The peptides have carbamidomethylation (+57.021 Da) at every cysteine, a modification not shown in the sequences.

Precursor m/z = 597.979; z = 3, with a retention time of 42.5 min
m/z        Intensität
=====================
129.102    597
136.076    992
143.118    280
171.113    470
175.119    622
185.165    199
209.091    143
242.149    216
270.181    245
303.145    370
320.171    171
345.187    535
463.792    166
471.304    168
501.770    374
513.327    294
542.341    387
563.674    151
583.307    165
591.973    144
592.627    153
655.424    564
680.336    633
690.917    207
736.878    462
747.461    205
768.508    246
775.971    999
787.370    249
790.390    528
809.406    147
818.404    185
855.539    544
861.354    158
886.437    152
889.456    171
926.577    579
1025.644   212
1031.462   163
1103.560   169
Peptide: YRLPMEVVDRETQR
Confidence in the match: 90%
Molecular formula: C76H126N24O24S | Bond coverage: 6 of 13 | Residues the ladder does not order: Y1-R2, P4-E6, V8-D9, R10-Q13
Ions assigned: [(175.12, "y1"), (345.19, "y5^2"), (501.77, "y8^2"), (680.34, "y11^2"), (736.88, "y12^2"), (320.17, "b2"), (790.39, "b6"), (889.46, "b7"), (1103.56, "b9"), (809.41, "b13^2"), (787.37, "y6-NH3"), (886.44, "y7-NH3"), (303.15, "b2-NH3"), (591.97, "p-H2O^3"), (136.08, "imm. Y")]

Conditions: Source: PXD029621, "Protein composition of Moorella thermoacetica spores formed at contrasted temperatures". The sample comes from Moorella thermoacetica ATCC 39073. Sample details: strain: ATCC 39073; material: spores; treatment: sporulation at 55 °C; medium: meat liver agar; extract: total spore protein extract. Digestion: trypsin. Which instrument and fragmentation? Exactive Plus and HCD.